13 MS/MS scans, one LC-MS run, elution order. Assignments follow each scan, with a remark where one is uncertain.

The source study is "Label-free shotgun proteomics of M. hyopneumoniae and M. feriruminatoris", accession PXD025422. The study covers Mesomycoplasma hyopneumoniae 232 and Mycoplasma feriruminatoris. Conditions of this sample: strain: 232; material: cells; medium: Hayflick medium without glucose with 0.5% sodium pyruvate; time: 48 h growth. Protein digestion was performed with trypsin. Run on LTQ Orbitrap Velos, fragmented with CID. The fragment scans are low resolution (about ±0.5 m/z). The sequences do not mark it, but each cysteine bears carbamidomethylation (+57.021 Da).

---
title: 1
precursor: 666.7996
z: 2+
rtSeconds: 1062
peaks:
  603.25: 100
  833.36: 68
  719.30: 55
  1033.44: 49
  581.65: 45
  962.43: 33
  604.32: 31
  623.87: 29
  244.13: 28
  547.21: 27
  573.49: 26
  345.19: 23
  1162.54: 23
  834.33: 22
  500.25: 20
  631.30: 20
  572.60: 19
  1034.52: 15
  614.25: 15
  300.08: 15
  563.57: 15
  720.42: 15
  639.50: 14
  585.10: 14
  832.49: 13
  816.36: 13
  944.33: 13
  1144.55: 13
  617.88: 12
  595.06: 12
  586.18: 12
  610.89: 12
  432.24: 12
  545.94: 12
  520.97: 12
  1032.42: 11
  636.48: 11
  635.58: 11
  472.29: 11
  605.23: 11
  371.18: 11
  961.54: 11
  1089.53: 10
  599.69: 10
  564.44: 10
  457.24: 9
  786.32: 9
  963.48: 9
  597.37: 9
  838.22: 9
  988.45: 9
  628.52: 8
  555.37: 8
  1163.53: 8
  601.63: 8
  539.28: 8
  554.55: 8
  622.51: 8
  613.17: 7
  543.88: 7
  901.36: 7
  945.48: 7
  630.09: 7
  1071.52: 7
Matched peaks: y2 244.13 | y3 345.19 | y4 432.24 | y5 547.21 | y6 604.32 | y7 719.30 | y8 833.36 | y9 962.43 | y10 1033.44 | y11 1162.54 | y11++ 581.65 | y12++ 631.30 | b3 300.08 | b4 371.18 | b5 500.25 | b6 614.25 | b8 786.32 | b9 901.36 | b10 988.45 | b11 1089.53 | y8-NH3 816.36 | y12-H2O++ 622.51 | b11-H2O 1071.52 | a5 472.29 | y6 isotope 605.23 | y7 isotope 720.42 | y8 isotope 834.33 | y9 isotope 963.48 | y10 isotope 1034.52 | y11 isotope 1163.53
Putative IDs: {"AVEAENN[Deamidated]GN[Deamidated]STPK": "firm"}
Chemical formula: C53H85N15O25
Explained intensity: 56%
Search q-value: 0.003
Order not shown by the fragments: P12-K13

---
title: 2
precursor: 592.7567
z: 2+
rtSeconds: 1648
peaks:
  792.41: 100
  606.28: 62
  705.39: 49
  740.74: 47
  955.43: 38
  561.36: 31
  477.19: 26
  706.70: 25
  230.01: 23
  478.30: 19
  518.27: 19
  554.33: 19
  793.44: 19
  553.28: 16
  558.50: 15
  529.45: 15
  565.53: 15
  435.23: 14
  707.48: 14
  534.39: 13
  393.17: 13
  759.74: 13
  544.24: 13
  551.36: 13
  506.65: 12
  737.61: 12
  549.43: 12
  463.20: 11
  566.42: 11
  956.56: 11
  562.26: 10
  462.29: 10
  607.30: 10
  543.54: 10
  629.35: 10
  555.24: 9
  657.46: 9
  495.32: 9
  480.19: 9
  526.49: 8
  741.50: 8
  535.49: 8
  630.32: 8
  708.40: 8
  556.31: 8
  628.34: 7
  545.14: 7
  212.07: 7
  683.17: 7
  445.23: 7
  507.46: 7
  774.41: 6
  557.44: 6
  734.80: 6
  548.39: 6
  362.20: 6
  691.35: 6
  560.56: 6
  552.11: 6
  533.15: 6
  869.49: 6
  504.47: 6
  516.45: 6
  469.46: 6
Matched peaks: y3 362.20 | y4 477.19 | y5 606.28 | y6 705.39 | y7 792.41 | y8 955.43 | b2 230.01 | b3 393.17 | b4 480.19 | y7-H2O 774.41 | b2-H2O 212.07 | b4-NH3 463.20 | b6-NH3 691.35 | y5 isotope 607.30 | y7 isotope 793.44 | y8 isotope 956.56
Putative IDs: {"NN[Deamidated]YSVEDSQK": "fair", "N[Deamidated]NYSVEDSQK": "speculative"}
The fragments leave the site open.

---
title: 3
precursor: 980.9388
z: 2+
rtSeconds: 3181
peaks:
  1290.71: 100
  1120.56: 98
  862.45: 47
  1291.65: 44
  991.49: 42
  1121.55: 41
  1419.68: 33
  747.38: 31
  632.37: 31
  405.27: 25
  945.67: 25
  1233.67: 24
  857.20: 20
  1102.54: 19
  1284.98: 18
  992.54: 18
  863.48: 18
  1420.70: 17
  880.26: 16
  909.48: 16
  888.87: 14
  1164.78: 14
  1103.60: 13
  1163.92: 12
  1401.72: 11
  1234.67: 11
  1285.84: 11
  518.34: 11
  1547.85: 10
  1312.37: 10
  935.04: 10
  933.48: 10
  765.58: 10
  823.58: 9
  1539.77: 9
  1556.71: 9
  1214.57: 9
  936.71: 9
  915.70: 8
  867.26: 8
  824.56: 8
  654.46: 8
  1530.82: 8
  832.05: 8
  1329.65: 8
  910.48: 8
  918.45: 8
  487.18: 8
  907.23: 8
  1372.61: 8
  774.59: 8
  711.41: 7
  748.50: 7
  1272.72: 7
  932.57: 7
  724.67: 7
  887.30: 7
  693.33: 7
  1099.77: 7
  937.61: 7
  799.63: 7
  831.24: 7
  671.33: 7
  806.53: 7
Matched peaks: y3 405.27 | y4 518.34 | y5 632.37 | y6 747.38 | y7 862.45 | y8 991.49 | y9 1120.56 | y10 1233.67 | y11 1290.71 | y12 1419.68 | y13 1547.85 | y13++ 774.59 | y15++ 888.87 | y16++ 945.67 | b6 671.33 | b11 1214.57 | b12 1329.65 | b14 1556.71 | y9-H2O 1102.54 | y11-H2O 1272.72 | y12-H2O 1401.72 | y13-NH3 1530.82 | y13-H2O++ 765.58 | y16-H2O++ 936.71 | b6-NH3 654.46 | b7-NH3 711.41 | b14-NH3 1539.77 | y6 isotope 748.50 | y7 isotope 863.48 | y8 isotope 992.54 | y9-H2O isotope 1103.60 | y9 isotope 1121.55 | y10 isotope 1234.67 | y11 isotope 1291.65 | y12 isotope 1420.70
Putative IDs: {"AIN[Deamidated]NQEGLEEDDNITER": "tentative", "AINN[Deamidated]QEGLEEDDNITER": "tentative"}
The fragments leave the site open.

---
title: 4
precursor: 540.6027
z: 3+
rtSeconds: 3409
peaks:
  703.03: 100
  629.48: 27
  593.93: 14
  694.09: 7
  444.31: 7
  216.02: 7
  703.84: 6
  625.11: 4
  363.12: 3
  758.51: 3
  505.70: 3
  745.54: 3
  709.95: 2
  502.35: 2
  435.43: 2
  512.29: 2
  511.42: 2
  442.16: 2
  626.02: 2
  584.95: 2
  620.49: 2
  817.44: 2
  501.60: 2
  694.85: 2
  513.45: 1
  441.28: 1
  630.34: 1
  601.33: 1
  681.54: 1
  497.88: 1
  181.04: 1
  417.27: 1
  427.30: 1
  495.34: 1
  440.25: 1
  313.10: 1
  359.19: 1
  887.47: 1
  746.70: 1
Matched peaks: y5 625.11 | y7++ 444.31 | y10++ 593.93 | y11++ 629.48 | y12++ 703.03 | b2 216.02 | b3 363.12 | y5 isotope 626.02
Putative IDs: {"SQFALADFN[Deamidated]ANHRK": "fair", "SQFALADFNAN[Deamidated]HRK": "speculative"}
The fragments leave the site open.

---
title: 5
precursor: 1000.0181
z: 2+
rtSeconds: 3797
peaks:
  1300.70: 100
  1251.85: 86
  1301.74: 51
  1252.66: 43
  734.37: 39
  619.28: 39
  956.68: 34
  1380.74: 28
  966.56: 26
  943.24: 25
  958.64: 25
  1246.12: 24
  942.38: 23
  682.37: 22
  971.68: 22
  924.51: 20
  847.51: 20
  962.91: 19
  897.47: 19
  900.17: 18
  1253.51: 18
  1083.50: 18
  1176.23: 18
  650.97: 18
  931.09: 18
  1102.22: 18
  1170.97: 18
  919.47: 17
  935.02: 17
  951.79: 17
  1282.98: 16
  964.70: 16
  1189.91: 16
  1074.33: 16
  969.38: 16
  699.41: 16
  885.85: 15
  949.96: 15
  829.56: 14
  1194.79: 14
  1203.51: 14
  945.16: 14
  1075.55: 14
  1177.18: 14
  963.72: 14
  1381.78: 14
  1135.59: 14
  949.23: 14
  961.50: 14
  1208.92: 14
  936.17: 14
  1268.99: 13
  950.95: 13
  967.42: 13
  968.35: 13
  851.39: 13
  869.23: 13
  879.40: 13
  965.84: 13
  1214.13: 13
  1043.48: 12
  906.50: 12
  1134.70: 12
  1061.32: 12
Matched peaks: y6 619.28 | y7 734.37 | y8 847.51 | y10 1075.55 | y12 1300.70 | y12++ 650.97 | b6 699.41 | b8 924.51 | b12 1380.74 | b6-NH3 682.37 | b8-H2O 906.50 | b10-NH3 1135.59 | y12 isotope 1301.74 | b12 isotope 1381.78
Putative IDs: {"DLLNQDPKVELN[Deamidated]SQSVAK": "firm"}
Chemical formula: C85H143N23O32
Explained intensity: 30%
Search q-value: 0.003
Order not shown by the fragments: D1-D6, P7-K8, V9-E10, S13-K18

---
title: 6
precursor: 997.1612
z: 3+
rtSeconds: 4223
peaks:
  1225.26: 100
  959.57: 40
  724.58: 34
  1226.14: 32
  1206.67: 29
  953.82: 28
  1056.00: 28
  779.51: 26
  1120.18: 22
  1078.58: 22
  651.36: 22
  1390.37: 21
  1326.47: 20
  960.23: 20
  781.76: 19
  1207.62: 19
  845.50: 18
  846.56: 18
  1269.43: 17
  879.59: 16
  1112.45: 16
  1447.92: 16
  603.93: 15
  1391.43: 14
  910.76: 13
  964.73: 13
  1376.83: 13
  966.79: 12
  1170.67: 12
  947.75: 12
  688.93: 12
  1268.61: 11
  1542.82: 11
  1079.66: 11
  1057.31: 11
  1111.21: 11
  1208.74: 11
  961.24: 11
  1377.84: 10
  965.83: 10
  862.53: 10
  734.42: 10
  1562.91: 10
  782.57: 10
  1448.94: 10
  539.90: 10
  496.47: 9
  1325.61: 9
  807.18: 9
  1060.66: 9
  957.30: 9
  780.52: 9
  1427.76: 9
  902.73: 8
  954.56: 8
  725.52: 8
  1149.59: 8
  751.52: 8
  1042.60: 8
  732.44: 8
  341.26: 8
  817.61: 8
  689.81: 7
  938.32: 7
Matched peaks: y5 651.36 | y6 779.51 | y8++ 496.47 | y9 1078.58 | y9++ 539.90 | y10 1149.59 | y11 1206.67 | y11++ 603.93 | y13 1376.83 | y13++ 688.93 | y14 1447.92 | y14++ 724.58 | y15 1562.91 | y17++ 910.76 | y19++ 1056.00 | y20++ 1120.18 | y22++ 1225.26 | y23++ 1268.61 | y24++ 1325.61 | y25++ 1390.37 | y26+++ 959.57 | b7 751.52 | b8 879.59 | b9 1042.60 | b10 1170.67 | b12 1427.76 | b13 1542.82 | y20-H2O++ 1111.21 | b7-NH3 734.42 | b8-NH3 862.53 | y6 isotope 780.52 | y9 isotope 1079.66 | y11 isotope 1207.62 | y13 isotope 1377.84 | y14 isotope 1448.94
Putative IDs: {"LPENSPIQYQQEN[Deamidated]AGLGASPDKPYMIK": "good"}
Chemical formula: C132H205N33O44S
Explained intensity: 62%
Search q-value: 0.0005
Order not shown by the fragments: P6-I7, Q11-E12, G15-L16, P20-D21, P23-K27

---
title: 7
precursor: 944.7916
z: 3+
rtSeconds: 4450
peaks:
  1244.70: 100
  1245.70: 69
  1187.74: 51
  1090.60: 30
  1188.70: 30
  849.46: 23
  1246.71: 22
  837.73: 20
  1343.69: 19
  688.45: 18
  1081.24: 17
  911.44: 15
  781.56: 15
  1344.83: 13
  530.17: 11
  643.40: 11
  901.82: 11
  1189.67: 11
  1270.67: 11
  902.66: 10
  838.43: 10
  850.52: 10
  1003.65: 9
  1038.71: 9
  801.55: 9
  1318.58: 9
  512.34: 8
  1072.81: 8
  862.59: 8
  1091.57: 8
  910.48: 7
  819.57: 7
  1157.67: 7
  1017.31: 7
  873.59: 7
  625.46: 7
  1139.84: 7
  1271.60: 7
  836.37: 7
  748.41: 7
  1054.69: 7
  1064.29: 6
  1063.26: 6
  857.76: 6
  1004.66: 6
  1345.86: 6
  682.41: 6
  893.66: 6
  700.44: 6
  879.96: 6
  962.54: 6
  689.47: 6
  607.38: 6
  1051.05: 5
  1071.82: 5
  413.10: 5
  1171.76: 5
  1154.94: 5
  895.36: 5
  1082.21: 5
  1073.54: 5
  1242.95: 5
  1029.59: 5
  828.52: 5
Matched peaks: y6 688.45 | y7 801.55 | y9 1003.65 | y10 1090.60 | y16++ 901.82 | y18++ 1017.31 | y19++ 1081.24 | b9 1029.59 | b10 1157.67 | b11 1270.67 | b8-H2O 910.48 | b8-NH3 911.44 | b15-H2O++ 862.59 | y14++ or b7-H2O 781.56 | y6 isotope 689.47 | y9 isotope 1004.66 | y10 isotope 1091.57 | b11 isotope 1271.60
Putative IDs: {"NLENSLQETQIN[Deamidated]QDISTTISNNPEK at M+1": "good"}
Chemical formula: C116H191N33O49
Explained intensity: 24%
Order not shown by the fragments: N1-L6, E8-T9, N12-I15, S20-K25

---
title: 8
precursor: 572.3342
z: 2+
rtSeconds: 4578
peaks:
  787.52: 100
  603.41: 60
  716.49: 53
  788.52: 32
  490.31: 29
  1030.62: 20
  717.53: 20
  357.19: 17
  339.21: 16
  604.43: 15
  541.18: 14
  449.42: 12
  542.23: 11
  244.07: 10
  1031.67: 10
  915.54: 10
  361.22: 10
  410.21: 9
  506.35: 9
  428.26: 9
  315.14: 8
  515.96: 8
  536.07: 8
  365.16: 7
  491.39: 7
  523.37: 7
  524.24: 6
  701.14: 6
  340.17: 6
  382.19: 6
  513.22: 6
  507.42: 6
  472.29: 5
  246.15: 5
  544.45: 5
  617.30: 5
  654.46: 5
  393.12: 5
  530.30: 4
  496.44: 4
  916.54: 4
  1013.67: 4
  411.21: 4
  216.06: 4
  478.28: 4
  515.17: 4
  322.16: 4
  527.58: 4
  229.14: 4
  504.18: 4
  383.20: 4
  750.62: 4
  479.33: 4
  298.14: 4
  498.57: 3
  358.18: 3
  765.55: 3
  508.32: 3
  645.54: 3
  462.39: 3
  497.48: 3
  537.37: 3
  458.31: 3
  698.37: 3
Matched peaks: y3 361.22 | y4 490.31 | y5 603.41 | y6 716.49 | y7 787.52 | y8 915.54 | y8++ 458.31 | y9 1030.62 | y9++ 515.96 | b2 229.14 | b3 357.19 | b4 428.26 | b5 541.18 | b6 654.46 | y4-H2O 472.29 | y6-H2O 698.37 | y8-H2O++ 449.42 | y9-NH3 1013.67 | b3-H2O 339.21 | b4-H2O 410.21 | b5-H2O 523.37 | b3 isotope 358.18 | y4 isotope 491.39 | y5 isotope 604.43 | y6 isotope 717.53 | y7 isotope 788.52 | y8 isotope 916.54 | y9 isotope 1031.67
Putative IDs: {"LN[Deamidated]QALLETLK": "firm"}
Chemical formula: C51H90N12O17
Explained intensity: 73%
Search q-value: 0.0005
Order not shown by the fragments: T8-K10

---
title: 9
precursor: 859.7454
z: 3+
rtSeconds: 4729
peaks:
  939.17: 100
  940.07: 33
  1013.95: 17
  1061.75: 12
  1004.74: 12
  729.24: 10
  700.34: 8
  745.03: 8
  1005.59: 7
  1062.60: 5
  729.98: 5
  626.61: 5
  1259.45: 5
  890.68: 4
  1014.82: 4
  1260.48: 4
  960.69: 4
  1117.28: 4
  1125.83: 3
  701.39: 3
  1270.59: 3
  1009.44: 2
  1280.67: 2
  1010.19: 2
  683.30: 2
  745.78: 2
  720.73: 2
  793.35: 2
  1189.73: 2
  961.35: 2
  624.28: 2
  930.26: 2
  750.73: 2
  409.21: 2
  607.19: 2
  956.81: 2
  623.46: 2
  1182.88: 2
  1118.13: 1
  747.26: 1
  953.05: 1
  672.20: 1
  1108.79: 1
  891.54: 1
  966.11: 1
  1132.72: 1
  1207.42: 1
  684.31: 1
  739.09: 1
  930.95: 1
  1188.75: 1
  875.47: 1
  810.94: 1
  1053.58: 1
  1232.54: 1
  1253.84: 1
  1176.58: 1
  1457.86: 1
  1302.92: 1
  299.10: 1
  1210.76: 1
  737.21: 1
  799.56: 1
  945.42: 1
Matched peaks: y16++ 890.68 | y17++ 939.17 | y17+++ 626.61 | y18++ 1004.74 | y19++ 1061.75 | y20++ 1125.83 | b5 700.34 | b5-NH3 683.30 | b5 isotope 701.39
Putative IDs: {"YYQNMPPNMASSEFLASEIQKK at M+1": "fair", "YYQNMPPNMASSEFLASEIQ[Deamidated]KK": "speculative"}
Either deamidation, or the instrument picked a heavier isotope.

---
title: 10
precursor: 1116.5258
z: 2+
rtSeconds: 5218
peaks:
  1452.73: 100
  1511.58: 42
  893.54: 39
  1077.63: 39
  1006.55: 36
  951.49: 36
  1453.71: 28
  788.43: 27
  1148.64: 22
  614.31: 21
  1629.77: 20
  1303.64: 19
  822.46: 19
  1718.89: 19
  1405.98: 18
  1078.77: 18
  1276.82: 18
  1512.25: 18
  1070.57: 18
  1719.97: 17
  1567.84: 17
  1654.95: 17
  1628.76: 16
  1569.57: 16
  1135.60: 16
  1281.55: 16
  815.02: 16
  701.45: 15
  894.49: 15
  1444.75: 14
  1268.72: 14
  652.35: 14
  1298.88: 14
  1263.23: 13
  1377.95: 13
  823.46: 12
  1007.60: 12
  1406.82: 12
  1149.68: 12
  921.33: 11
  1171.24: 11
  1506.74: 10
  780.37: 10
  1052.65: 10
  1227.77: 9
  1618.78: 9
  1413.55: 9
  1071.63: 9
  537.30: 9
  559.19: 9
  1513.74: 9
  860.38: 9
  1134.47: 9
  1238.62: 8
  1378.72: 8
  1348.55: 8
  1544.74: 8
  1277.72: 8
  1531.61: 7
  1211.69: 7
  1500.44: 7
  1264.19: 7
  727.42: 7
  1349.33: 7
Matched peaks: y5 614.31 | y6 701.45 | y7 788.43 | y8 951.49 | y10 1211.69 | y11 1268.72 | y13 1452.73 | y14 1567.84 | y15 1654.95 | b7 780.37 | b11 1134.47 | b12 1281.55 | b13 1444.75 | b14 1531.61 | b15 1618.78 | b14-H2O 1513.74 | y13 isotope 1453.71
Putative IDs: {"VSDEFSDPSGLFYSSPEQLK": "firm"}
Chemical formula: C100H146N22O36
Explained intensity: 34%
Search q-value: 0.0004
Order not shown by the fragments: V1-F5, P8-S9, P16-K20

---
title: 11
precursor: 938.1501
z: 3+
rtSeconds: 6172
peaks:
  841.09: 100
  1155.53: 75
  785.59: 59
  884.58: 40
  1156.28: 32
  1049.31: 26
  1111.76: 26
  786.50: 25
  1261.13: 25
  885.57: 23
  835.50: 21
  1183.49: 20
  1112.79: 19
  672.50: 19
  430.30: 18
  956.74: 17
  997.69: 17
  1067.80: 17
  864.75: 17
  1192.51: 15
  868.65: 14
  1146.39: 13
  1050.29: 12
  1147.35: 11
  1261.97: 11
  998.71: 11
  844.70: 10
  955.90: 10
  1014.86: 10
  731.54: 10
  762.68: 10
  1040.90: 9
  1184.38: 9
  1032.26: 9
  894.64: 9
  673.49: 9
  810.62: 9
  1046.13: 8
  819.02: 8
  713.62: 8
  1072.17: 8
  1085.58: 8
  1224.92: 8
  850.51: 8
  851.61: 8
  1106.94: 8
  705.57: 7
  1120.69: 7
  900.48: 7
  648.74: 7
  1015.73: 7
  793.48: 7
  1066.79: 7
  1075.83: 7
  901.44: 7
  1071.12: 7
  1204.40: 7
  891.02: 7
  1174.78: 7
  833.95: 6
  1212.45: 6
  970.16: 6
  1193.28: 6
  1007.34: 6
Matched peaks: y3 430.30 | y5 672.50 | y6 785.59 | y7 884.58 | y8 997.69 | y9 1111.76 | y10 1224.92 | y14++ 864.75 | y17++ 1049.31 | y18++ 1106.94 | y19++ 1155.53 | y20++ 1212.45 | y21++ 1261.13 | y21+++ 841.09 | b9 1085.58 | b12++ 713.62 | b17++ 1014.86 | b18++ 1071.12 | b20++ 1192.51 | y19-H2O++ 1146.39 | y5 isotope 673.49 | y6 isotope 786.50 | y7 isotope 885.57 | y8 isotope 998.71 | y9 isotope 1112.79
Putative IDs: {"EYPNPN[Deamidated]QKLPENYLNLVLNQPWK": "tentative", "EYPNPNQ[Deamidated]KLPENYLNLVLNQPWK": "speculative", "EYPNPNQKLPEN[Deamidated]YLNLVLNQPWK": "speculative", "EYPN[Deamidated]PNQKLPENYLNLVLNQPWK": "speculative"}
The fragments leave the site open.

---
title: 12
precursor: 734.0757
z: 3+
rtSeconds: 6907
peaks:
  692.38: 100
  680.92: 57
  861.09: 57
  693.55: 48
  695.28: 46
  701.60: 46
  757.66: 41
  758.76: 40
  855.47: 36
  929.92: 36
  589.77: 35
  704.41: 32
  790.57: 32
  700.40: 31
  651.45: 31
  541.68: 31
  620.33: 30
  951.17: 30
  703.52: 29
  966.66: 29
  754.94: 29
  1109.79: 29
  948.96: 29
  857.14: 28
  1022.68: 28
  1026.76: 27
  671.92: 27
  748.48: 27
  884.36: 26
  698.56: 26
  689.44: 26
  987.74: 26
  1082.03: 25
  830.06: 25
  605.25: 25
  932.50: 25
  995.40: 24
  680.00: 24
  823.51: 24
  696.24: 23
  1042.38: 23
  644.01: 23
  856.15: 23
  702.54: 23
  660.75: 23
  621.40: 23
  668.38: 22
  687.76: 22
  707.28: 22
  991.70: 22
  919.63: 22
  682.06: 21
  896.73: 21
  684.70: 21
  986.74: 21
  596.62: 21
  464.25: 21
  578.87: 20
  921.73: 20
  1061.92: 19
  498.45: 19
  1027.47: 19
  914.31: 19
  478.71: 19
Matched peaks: y6 692.38 | y9 991.70 | y17++ 929.92 | y18++ 986.74 | b9 995.40 | b11++ 605.25 | b13++ 698.56 | b14++ 754.94 | b15++ 790.57 | b19++ 1027.47 | y6 isotope 693.55
Putative IDs: {"DIITNQPNVITAN[Deamidated]IADVFIK": "speculative", "DIITNQPNVITANIADVFIK at M+1": "speculative", "DIITN[Deamidated]QPNVITANIADVFIK": "speculative"}
Either deamidation, or the instrument picked a heavier isotope.

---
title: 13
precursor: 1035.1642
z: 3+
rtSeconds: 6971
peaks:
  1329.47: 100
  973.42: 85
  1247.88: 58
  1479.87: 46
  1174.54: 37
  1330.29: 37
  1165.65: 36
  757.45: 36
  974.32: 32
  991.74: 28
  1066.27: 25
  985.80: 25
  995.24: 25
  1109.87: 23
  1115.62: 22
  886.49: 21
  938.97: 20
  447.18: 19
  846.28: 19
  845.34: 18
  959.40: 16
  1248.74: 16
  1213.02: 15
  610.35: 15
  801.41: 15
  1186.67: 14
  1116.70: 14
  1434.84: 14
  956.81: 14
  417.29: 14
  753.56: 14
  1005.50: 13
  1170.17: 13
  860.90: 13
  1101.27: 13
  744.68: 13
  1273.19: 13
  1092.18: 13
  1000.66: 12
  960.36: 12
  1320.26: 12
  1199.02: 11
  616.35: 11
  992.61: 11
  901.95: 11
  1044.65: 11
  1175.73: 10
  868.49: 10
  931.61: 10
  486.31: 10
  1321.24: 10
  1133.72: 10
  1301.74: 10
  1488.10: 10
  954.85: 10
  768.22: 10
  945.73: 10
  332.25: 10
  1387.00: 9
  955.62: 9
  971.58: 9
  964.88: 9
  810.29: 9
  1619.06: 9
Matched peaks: y3 332.25 | y4 447.18 | y5 610.35 | y6 757.45 | y7 886.49 | y8 973.42 | y9 1044.65 | y10 1115.62 | y11 1186.67 | y12 1301.74 | y29++ 1488.10 | b14 1434.84 | b15++ 753.56 | b16++ 810.29 | b17++ 845.34 | b18++ 901.95 | b19++ 959.40 | b20++ 995.24 | b22++ 1066.27 | b23++ 1109.87 | b24++ 1174.54 | b25++ 1247.88 | b26++ 1329.47 | b27++ 1387.00 | y7-H2O 868.49 | b26-H2O++ 1320.26 | y8 isotope 974.32 | y10 isotope 1116.70
Putative IDs: {"ESGFNPGFKGENAVAIAIDAAASEFYN[Deamidated]GQK": "good"}
Chemical formula: C138H203N35O47
Explained intensity: 55%
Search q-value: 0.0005
Order not shown by the fragments: S2-V14, G28-K30